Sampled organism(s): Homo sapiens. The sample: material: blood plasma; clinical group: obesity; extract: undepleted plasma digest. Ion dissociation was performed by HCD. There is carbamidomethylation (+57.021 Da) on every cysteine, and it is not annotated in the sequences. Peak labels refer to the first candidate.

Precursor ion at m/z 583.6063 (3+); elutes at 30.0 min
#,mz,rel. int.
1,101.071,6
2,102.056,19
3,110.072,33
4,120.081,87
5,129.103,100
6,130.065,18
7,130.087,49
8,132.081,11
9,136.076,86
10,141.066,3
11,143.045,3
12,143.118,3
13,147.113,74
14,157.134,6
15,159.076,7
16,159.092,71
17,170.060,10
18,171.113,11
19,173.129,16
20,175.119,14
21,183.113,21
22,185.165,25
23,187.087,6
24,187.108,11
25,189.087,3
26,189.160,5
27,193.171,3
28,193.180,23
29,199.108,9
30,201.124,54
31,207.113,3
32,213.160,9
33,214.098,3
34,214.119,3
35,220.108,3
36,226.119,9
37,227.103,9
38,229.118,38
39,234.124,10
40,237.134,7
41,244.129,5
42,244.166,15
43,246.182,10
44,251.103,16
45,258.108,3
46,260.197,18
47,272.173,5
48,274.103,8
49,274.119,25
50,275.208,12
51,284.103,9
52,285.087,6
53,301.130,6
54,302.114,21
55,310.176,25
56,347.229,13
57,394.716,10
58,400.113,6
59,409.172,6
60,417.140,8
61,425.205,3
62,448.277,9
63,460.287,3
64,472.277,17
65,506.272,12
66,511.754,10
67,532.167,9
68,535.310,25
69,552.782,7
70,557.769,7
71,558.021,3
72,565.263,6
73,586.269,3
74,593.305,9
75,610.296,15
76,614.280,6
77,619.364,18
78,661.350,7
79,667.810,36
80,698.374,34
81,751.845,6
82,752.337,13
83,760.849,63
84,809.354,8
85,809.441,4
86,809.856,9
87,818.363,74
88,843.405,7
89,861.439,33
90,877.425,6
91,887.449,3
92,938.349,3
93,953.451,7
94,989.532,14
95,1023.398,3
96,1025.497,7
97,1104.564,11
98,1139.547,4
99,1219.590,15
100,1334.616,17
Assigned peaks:
  129.103 y1-H2O
  130.087 y1-NH3
  136.076 imm. Y
  147.113 y1
  159.092 imm. W
  189.087 internal ST
  201.124 a2
  229.118 b2
  244.129 internal DK
  251.103 internal YS
  260.197 y2
  274.119 internal DW-CO
  302.114 internal DW
  347.229 y3
  417.140 internal DWD
  448.277 y4
  532.167 internal DWDD
  535.310 y5
  552.782 y9²⁺
  610.296 y10²⁺
  667.810 y11²⁺
  698.374 y6
  751.845 y12-H2O²⁺
  752.337 y12-NH3²⁺
  760.849 y12²⁺
  809.354 y13-H2O²⁺
  809.856 y13-NH3²⁺
  818.363 y13²⁺
  861.439 y7
  989.532 y8
  1104.564 y9
  1219.590 y10
  1334.616 y11
Peptide candidates:
  IDWDDDKYYSTSLK, probability 0.99
Bonds covered: 13 of 13
Observed mass: 1747.797 Da
Order not fixed by the main ion series: none